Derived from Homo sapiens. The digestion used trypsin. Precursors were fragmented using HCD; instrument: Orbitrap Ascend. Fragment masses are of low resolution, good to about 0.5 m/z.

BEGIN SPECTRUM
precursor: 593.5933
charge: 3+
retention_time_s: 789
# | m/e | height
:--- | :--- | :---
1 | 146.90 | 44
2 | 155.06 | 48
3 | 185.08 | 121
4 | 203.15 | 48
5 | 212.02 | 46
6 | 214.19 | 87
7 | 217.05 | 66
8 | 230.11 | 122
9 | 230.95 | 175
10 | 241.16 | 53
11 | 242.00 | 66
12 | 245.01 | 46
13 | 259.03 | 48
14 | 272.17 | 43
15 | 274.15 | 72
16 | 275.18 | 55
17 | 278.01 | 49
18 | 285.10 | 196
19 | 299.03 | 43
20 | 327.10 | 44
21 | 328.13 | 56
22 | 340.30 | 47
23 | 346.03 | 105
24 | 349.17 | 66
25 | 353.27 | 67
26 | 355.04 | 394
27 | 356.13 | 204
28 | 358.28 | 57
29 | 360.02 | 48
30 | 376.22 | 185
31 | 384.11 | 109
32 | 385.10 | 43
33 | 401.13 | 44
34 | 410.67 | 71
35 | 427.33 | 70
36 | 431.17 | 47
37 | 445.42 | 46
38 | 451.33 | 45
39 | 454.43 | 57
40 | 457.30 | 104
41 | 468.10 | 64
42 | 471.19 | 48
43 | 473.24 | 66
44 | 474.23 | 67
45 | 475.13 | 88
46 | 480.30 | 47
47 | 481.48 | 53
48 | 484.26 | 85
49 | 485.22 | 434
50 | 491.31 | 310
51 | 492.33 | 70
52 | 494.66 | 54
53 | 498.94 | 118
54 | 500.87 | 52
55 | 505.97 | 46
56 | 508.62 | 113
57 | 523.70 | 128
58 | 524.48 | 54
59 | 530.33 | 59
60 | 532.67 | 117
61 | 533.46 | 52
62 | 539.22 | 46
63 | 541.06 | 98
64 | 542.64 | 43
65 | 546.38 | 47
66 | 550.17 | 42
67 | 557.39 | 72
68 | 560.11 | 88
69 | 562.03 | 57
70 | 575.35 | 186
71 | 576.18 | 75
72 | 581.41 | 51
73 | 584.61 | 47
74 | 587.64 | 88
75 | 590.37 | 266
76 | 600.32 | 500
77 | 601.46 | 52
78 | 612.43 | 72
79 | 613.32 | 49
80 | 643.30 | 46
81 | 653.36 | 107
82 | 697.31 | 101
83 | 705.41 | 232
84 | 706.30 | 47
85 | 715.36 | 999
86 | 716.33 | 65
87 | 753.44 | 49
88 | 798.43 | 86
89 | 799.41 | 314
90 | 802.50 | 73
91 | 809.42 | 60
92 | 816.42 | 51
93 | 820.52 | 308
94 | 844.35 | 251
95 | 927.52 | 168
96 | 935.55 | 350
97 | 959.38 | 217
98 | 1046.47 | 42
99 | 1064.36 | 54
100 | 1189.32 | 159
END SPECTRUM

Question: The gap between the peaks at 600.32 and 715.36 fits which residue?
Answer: Gap 115.04: aspartate (D), residue mass 115.03.

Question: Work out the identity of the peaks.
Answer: 376.22 (y3+ +TKK) | 491.31 (y4+ +D) | 590.37 (y5+ +V) | 705.41 (y6+ +D) | 820.52 (y7+ +D) | 935.55 (y8+ +D) | 532.67 (y9++ +E) | 498.94 (y13+++) | 214.19 (b1+ +[Carbamidomethyl]-R) | 285.10 (b2+ +A) | 485.22 (b4+ +AE) | 600.32 (b5+ +D) | 715.36 (b6+ +D) | 844.35 (b7+ +E) | 959.38 (b8+ +D) | 480.30 (b8++) | 1189.32 (b10+ +DD) | 473.24 (y4-H2O+) | 474.23 (y4-NH3+) | 523.70 (y9-H2O++) | 697.31 (b6-H2O+) | 457.30 (a4+) | 587.64 (precursor-H2O+++) | 492.33 (y4+ isotope) | 601.46 (b5+ isotope) | 706.30 (y6+ isotope) | 716.33 (b6+ isotope)

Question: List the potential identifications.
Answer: [Carbamidomethyl]-RAAEDDEDDDVDTKK (0.85)

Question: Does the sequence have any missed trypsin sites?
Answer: The peptide has 2, after R1 and K14.

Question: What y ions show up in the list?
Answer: y3, y4, y5, y6, y7, y8, y9 and y13.